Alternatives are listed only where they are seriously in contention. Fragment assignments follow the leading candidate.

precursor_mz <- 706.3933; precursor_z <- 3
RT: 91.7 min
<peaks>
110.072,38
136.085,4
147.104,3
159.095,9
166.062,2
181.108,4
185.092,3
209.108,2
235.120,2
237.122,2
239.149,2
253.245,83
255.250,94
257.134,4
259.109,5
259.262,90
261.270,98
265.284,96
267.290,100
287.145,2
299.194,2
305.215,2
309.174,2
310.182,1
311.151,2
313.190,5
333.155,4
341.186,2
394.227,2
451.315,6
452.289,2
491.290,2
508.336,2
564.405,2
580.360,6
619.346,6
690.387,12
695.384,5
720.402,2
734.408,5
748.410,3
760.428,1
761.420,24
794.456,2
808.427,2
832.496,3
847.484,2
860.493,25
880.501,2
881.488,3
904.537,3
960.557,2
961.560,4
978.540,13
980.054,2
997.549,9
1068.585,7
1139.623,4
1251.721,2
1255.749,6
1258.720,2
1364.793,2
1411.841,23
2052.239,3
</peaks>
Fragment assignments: 451.32 [y(1)], 580.36 [y(2)], 695.38 [y(3)], 794.46 [y(4)], 881.49 [y(5)], 978.54 [y(6)], 491.29 [b(1)], 619.35 [b(2)], 690.39 [b(3)], 761.42 [b(4)], 860.49 [b(5)], 997.55 [b(6)], 1068.59 [b(7)], 1139.62 [b(8)], 832.50 [a(5)], 110.07 [imm H], 305.22 [tag ion]
Putative IDs:
1. [TMTpro]-WQAAVHAAPSVDEK[TMTpro], 99%
Modifications: a TMTpro tag on the N-terminus and a TMTpro tag on K14; Elemental formula: C83[13C]14H151N21[15N]4O27; Calculated mass: 2116.1562 Da; Mass error: +0.9 ppm; Cleavages seen: 13 of 13; Neutral mass: 2116.158 Da; Stretches of unproven order: none

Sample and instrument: The material is from Cricetulus griseus. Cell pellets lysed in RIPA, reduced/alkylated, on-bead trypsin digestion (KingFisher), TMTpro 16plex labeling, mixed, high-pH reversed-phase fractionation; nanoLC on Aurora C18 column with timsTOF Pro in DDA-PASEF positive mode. Sample conditions: run type: fraction series; strain: CHO-K1 GS; material: cells; extract: tryptic peptides, high pH reversed-phase fraction; fraction: fraction 3. The protein sample was treated with trypsin for digestion. Instrument for these spectra: timsTOF Pro.